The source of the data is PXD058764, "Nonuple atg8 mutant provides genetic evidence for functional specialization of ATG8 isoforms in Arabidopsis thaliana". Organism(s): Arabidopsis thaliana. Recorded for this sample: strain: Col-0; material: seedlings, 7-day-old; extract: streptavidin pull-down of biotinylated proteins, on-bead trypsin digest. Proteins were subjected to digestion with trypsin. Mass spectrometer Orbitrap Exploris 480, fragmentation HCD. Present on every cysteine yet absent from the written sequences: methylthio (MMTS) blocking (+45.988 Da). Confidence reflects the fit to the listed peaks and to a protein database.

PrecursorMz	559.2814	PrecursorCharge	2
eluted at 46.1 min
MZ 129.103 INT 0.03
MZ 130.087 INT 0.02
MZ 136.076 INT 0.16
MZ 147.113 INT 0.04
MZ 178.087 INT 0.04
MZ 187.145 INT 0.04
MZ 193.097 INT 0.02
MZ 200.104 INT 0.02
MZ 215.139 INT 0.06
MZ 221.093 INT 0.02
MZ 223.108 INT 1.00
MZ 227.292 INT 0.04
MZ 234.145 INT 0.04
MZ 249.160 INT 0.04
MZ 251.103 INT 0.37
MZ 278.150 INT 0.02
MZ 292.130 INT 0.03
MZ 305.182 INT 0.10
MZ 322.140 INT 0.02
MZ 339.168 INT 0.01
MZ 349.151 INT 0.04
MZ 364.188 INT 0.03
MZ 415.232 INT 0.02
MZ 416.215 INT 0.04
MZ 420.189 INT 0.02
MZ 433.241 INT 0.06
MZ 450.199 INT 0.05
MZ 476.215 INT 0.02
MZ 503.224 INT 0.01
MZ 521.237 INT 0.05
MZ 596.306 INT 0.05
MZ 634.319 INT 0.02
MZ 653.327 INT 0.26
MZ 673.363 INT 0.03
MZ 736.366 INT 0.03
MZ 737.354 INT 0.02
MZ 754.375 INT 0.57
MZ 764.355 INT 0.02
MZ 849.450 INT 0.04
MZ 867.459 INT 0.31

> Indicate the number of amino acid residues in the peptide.
The peptide is 10 residues long.

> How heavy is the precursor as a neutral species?
The neutral mass is 1116.548 Da, from (m/z − 1.00728) × 2.

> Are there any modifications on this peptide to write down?
Negative.

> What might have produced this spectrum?
SYITGYQASK (prob. 99%)

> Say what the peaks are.
147.113 -> y1 +K | 234.145 -> y2 +S | 305.182 -> y3 +A | 433.241 -> y4 +Q | 596.306 -> y5 +Y | 653.327 -> y6 +G | 754.375 -> y7 +T | 867.459 -> y8 +I | 251.103 -> b2 +SY | 364.188 -> b3 +I | 129.103 -> y1-H2O | 130.087 -> y1-NH3 | 415.232 -> y4-H2O | 416.215 -> y4-NH3 | 736.366 -> y7-H2O | 737.354 -> y7-NH3 | 849.450 -> y8-H2O | 223.108 -> a2 | 187.145 -> IT-CO internal | 193.097 -> GY-CO internal | 200.104 -> QA internal | 215.139 -> IT internal | 221.093 -> GY internal | 292.130 -> YQ internal | 322.140 -> TGY internal | 349.151 -> GYQ internal | 420.189 -> GYQA internal | 450.199 -> TGYQ internal | 136.076 -> imm(Y)